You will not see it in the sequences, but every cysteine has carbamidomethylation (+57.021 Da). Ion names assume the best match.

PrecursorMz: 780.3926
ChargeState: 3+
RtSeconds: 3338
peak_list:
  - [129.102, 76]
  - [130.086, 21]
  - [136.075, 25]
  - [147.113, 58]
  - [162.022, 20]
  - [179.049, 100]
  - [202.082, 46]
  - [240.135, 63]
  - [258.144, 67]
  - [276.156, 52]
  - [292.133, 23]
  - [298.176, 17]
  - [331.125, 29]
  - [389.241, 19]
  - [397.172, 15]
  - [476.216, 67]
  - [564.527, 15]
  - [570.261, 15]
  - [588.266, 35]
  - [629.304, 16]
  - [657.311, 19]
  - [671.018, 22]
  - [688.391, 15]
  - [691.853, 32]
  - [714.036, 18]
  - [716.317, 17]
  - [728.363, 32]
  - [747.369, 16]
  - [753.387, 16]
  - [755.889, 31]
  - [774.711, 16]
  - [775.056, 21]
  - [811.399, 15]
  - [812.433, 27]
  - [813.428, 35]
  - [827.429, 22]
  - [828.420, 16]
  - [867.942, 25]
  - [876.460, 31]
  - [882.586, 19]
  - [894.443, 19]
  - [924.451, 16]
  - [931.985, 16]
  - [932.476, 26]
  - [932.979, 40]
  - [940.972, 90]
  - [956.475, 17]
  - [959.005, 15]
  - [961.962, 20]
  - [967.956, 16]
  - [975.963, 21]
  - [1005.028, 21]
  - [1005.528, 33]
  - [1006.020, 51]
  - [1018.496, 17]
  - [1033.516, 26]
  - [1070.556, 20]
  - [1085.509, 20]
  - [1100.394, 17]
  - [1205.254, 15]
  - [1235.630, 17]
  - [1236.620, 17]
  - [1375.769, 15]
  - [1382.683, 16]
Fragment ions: [(129.102, "y1-18"), (130.086, "y1-17"), (136.075, "immonium Y"), (147.113, "y1"), (202.082, "b2"), (258.144, "y2-18"), (276.156, "y2"), (331.125, "b3"), (389.241, "y3"), (570.261, "b5-18"), (588.266, "b5"), (691.853, "y12(2+)"), (716.317, "b6"), (747.369, "y13-17(2+)"), (755.889, "y13(2+)"), (774.711, "precursor-17(3+)"), (811.399, "b7-18"), (812.433, "y14(2+)"), (827.429, "y7"), (867.942, "y15-17(2+)"), (876.460, "y15(2+)"), (894.443, "b16(2+)"), (931.985, "y16-18(2+)"), (932.476, "y16-17(2+)"), (932.979, "y16-17(2+) 13C"), (940.972, "y16(2+)"), (975.963, "b17(2+)"), (1005.028, "y17(2+)"), (1005.528, "y17(2+) 13C"), (1382.683, "y12")]
Top hit: SNEKEQLQGLNDRFAGYIEK
How sure: secure, 99%
Runners-up: none found
Theoretical neutral mass: 2338.1553 Da
Error: +0.3 ppm
Backbone bonds with an ion: 12 of 19
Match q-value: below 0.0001
Taxon: Mus musculus
Probably mixed in: AVTEGAQAVEEPSIC/2 at m/z 780.86, with y1 179.049, y2 292.133, y4 476.216, b8 728.363, b10 956.475, b11 1085.509

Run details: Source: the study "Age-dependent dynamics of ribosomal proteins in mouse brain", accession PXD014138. The sample comes from Mus musculus. Sample conditions: strain: CD-1 IGS. Digestion was done with trypsin. Measured on Orbitrap Fusion.